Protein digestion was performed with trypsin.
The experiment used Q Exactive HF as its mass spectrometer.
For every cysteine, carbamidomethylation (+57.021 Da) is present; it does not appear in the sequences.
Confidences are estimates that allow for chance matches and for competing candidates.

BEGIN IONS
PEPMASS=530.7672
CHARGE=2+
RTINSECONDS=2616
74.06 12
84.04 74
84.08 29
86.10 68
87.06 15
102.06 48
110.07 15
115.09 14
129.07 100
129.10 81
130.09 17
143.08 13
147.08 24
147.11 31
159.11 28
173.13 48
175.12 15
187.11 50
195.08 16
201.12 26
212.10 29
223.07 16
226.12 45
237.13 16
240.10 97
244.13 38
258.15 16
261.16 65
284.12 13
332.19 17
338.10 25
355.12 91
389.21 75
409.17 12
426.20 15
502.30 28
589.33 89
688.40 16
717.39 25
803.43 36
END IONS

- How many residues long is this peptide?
  10 residues.

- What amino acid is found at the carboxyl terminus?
  Lysine, K.

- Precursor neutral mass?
  The calculation (m/z − 1.00728) × 2 returns 1059.520 Da.

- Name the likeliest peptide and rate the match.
    EQDVSLGANK, very strong

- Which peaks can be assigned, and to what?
  int. GA (129.07) | b2-H2O (240.10) | b3-H2O (355.12) | y6 (589.33) | y1-H2O (129.10) | y4 (389.21) | immonium E-H2O (84.04) | immonium L/I (86.10) | y2 (261.16) | int. VS (187.11) | a1 (102.06) | int. SL-CO (173.13) | y2-NH3 (244.13) | y8 (803.43) | y1 (147.11) | immonium K-NH3 (84.08) | y5 (502.30) | int. VS-CO (159.11) | int. SL (201.12) | y1-NH3 (130.09) | y3 (332.19) | int. SLG (258.15) | y7 (688.40) | immonium N (87.06)

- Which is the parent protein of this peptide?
  Uncharacterized protein (PIP1-10, A0A0R0LB64), residues 5 to 14; number of other genes with the same peptide: 1.

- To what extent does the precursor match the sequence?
  Calculation gives m/z 530.7671, hence an error of +0.2 ppm.